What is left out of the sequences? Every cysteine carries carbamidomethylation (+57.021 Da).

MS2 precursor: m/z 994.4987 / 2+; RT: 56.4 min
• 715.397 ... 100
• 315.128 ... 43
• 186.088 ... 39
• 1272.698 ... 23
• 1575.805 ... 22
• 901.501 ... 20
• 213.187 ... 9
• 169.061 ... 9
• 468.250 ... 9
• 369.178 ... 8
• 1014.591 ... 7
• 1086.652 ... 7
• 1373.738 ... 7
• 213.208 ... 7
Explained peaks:
- 169.061: b2-NH3
- 186.088: b2
- 315.128: b3
- 369.178: int. PVGD
- 468.250: int. PVGDV
- 715.397: y7
- 901.501: y9
- 1014.591: y10
Leading candidate: GQEVSDTGEAISVPVGDVTK [very likely]
Modified residues: none
Elemental formula: C83H138N22O34
Theoretical neutral mass: 1986.9746 Da
Error: +4.2 ppm
Explained intensity: 76%
Backbone bonds with an ion: 5 of 19
Measured neutral mass: 1986.983 Da
Order taken from the database: G1-Q2, V4-A10, S12-V13, P14-K20

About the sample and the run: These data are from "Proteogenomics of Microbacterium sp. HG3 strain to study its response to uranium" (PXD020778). The sample was obtained from Microbacterium sp. The digestion used trypsin. MS/MS acquired on Q Exactive HF.